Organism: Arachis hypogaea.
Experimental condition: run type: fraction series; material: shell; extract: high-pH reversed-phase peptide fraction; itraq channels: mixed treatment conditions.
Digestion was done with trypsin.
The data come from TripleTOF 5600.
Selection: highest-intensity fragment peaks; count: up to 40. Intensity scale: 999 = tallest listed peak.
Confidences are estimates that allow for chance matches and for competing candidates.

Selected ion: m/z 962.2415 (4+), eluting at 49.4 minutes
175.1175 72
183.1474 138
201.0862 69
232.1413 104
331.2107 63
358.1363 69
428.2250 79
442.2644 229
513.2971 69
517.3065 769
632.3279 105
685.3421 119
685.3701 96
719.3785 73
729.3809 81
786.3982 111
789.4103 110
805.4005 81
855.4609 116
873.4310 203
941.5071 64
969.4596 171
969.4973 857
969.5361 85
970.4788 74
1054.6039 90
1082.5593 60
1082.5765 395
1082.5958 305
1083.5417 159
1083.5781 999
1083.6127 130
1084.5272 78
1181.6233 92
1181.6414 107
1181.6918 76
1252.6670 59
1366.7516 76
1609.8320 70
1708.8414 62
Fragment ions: 175.1175 is y1+ +R, 232.1413 is y2+ +G, 331.2107 is y3+ +V, 517.3065 is y5+ +SV, 632.3279 is y6+ +N[Deamidated], 729.3809 is y7+ +P, 786.3982 is y8+ +G, 873.4310 is y9+ +S, 1083.5781 is y11+ +PL, 969.5361 is y19++, 442.2644 is b1+ +[iTRAQ8plex]-H, 513.2971 is b2+ +A, 685.3701 is b4+ +GD, 855.4609 is b6+ +LG, 969.4973 is b7+ +N, 1082.5958 is b8+ +I, 1181.6414 is b9+ +V, 1252.6670 is b10+ +A, 1366.7516 is b11+ +N, 719.3785 is b12++ +A, 1609.8320 is b14+ +DG, 805.4005 is b14++, 1708.8414 is b32++, 428.2250 is y9-H2O++, 941.5071 is a7+, 201.0862 is internal-AE
Call: [iTRAQ8plex]-HAGDLGNIVANADGVAEATIVDNQIPLSGPN[Deamidated]SVVGR, almost certain
Modifications: an iTRAQ 8-plex tag on the N-terminus and deamidation on N31
Matched intensity: 74%
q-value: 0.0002
Protein: Superoxide dismutase [Cu-Zn] (Ahy_A03g016970, A0A445E4U2)
Position in protein: 133-168
Measured neutral mass: 3844.937 Da
Stretches of unproven order: G3-D4, L5-G6, D13-G14, V15-E17, A18-I25, P26-L27